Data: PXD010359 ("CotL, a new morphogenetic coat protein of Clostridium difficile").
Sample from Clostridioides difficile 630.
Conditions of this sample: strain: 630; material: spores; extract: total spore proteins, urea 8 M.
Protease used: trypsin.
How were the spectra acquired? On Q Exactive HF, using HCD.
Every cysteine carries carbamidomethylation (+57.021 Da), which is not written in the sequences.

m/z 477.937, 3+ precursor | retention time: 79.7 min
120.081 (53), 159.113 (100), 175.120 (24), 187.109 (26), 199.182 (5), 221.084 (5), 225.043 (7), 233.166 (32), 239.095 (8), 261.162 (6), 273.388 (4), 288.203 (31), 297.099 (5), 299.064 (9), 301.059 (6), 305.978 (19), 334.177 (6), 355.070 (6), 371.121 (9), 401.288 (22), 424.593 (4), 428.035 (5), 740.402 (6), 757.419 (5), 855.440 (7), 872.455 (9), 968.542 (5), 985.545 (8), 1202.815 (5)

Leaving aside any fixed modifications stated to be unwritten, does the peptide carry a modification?
No, there is none to report.

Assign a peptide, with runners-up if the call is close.
SVFIIDNNQILR [0.99]

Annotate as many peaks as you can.
159.113: a2, 120.081: immonium F, 233.166: int(FI-CO), 288.203: y2, 187.109: b2, 175.120: y1, 401.288: y3, 872.455: y7, 985.545: y8, 855.440: y7-NH3, 334.177: b3, 261.162: int(FI), 740.402: y6-NH3

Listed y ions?
y1, y2, y3, y7 and y8.

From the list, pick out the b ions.
b2 and b3.

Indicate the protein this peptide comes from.
Peroxiredoxin (cotE, Q18BV5), residues 127 to 138.

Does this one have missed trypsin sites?
Zero.